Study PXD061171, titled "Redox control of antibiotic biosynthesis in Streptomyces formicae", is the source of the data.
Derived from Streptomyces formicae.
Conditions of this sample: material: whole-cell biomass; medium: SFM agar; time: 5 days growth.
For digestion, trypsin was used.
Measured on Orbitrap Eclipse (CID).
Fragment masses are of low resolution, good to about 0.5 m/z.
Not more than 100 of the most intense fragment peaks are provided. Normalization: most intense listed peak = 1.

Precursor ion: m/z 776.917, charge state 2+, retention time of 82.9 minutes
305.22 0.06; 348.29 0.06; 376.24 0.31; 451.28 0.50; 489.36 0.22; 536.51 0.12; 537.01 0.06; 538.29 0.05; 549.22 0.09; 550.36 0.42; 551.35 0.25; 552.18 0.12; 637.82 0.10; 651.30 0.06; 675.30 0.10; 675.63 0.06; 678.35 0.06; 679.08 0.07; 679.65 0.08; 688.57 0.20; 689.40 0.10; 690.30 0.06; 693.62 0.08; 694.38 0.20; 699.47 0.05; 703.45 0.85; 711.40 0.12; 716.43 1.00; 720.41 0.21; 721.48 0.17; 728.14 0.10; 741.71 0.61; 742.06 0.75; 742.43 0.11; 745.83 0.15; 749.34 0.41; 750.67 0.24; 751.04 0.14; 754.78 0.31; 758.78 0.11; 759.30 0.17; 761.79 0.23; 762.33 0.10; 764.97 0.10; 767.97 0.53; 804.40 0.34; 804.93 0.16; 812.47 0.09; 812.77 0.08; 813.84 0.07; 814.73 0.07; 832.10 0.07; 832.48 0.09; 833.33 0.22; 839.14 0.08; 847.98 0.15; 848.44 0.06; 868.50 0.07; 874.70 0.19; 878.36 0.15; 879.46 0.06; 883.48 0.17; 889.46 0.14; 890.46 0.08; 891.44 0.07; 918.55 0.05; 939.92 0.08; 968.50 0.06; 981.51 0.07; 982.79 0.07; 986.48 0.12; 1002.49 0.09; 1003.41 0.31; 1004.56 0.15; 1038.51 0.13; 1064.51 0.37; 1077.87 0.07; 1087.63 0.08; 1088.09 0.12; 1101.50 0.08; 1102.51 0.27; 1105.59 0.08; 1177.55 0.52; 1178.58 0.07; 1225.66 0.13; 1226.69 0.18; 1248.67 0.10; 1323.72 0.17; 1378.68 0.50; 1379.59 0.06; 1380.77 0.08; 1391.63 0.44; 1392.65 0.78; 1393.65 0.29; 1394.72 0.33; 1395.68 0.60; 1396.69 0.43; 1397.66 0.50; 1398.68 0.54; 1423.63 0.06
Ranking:
- [TMTpro]-ALWESLTTGDR (very strong, 99%)
Calculated mass: 1551.8218 Da; Intensity explained: 20%; Protein match: DUF7489 domain-containing protein (KY5_0102, A0A291Q0E2); Protein's organism: Streptomyces formicae; Precursor neutral mass: 1551.819 Da
Peak assignments:
a1 348.29
b1 376.24
b2 489.36
y5 549.22
b3 675.30
y7 749.34
precursor-H2O++ 767.97
b4 804.40
y8 878.36
y8 M+1 879.46
b5 891.44
b6-H2O 986.48
y9 1064.51
b7-H2O 1087.63
b7 1105.59
y10 1177.55
y10 M+1 1178.58
b10 1378.68
b10 M+1 1379.59